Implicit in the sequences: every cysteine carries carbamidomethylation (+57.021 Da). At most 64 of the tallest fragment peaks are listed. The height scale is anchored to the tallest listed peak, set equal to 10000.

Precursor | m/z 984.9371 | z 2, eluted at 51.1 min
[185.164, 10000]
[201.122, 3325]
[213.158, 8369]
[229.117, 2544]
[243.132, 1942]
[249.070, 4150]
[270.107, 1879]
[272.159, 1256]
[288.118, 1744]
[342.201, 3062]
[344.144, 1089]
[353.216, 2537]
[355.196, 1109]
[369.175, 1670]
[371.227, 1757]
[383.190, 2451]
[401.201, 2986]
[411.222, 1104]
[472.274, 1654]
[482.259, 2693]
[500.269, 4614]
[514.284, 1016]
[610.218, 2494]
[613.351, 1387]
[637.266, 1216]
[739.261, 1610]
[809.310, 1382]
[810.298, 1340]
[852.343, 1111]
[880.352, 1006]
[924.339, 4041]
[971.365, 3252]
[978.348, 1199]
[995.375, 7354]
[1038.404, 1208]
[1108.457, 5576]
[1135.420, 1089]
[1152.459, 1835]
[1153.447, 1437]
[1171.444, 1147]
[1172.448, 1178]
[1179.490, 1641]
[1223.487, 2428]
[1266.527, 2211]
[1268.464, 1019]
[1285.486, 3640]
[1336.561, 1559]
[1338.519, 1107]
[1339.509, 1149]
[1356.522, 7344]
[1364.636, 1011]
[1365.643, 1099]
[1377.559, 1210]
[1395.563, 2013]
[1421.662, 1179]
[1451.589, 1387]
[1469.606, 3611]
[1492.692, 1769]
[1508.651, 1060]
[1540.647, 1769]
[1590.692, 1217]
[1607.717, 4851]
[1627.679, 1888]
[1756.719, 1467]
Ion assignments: 185.16 a2 | 201.12 internal DI-CO | 213.16 b2 | 229.12 internal DI | 243.13 internal LE | 249.07 y2 | 270.11 internal ESA-H2O | 272.16 internal SAI | 288.12 internal ESA | 342.20 b3 | 344.14 y3-H2O | 401.20 internal LESA | 411.22 b4-H2O | 472.27 a5 | 482.26 b5-H2O | 500.27 b5 | 613.35 b6 | 971.37 y9 | 1171.44 y11 | 1172.45 y11 isotope | 1268.46 y12-NH3 | 1285.49 y12 | 1338.52 y13-H2O | 1356.52 y13 | 1364.64 b13 | 1365.64 b13 isotope | 1421.66 b14 | 1451.59 y14-H2O | 1469.61 y14 | 1492.69 b15 | 1540.65 y15 | 1590.69 b16-NH3 | 1607.72 b16 | 1627.68 y16 | 1756.72 y17
Suggested sequence: VLESAIANAEHNDGADIDD - secure, 99%
Mods: none; Calculated monoisotopic mass: 1967.8708 Da; Matched intensity: 62%; Backbone bonds with an ion: 13 of 18; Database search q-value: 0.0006; Measured neutral mass: 1967.860 Da; Peptide ends: one end was not made by the enzyme

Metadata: Proteins were proteolysed with trypsin. Acquired on Orbitrap Fusion Lumos with HCD.